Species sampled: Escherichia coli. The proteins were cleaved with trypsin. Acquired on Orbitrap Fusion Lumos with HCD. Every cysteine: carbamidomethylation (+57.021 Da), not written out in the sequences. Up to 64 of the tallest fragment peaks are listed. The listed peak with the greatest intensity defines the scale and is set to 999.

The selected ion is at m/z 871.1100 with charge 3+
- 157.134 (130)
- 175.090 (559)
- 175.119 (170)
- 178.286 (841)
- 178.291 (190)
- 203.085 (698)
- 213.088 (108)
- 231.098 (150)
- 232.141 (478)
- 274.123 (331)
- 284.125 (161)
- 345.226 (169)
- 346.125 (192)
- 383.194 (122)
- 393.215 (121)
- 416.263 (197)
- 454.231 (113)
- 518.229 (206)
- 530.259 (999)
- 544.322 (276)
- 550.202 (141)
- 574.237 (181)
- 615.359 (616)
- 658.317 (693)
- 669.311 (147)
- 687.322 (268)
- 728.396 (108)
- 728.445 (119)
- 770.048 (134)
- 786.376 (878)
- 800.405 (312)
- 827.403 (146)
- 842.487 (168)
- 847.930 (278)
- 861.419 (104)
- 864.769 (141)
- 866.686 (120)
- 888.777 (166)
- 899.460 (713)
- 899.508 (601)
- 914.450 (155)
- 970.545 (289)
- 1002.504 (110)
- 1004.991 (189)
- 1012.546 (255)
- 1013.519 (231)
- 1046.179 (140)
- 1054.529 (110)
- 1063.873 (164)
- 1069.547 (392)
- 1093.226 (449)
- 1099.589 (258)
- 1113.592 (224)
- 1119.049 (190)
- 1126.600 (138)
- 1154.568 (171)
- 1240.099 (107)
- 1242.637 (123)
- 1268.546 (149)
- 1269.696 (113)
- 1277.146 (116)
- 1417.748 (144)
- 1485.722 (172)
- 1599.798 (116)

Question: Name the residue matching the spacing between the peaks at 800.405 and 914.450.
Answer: The gap equals 114.045 and corresponds to asparagine (N), which has a residue mass of 114.043.

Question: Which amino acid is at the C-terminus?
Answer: That is arginine (R).

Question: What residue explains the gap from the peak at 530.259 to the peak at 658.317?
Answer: Observed 128.058, residue mass 128.059, matched to glutamine (Q).

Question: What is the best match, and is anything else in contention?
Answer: TEDIDLINVINEETLLQQPEER (prob. 99%)

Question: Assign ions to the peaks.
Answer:
y_1	175.119
y_4	530.259
y_5	658.317
y_6	786.376
y_7	899.460
y_8	1012.546
y_9	1113.592
y_10	1242.637
y_12	1485.722
b_2	231.098
b_3	346.125
b_5	574.237
b_6	687.322
b_7	800.405
b_8	914.450
b_9	1013.519
b_10	1126.600
b_2-H2O	213.088
b_6-H2O	669.311

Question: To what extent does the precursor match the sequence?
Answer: Error +2.2 ppm vs. calculated m/z 871.1081.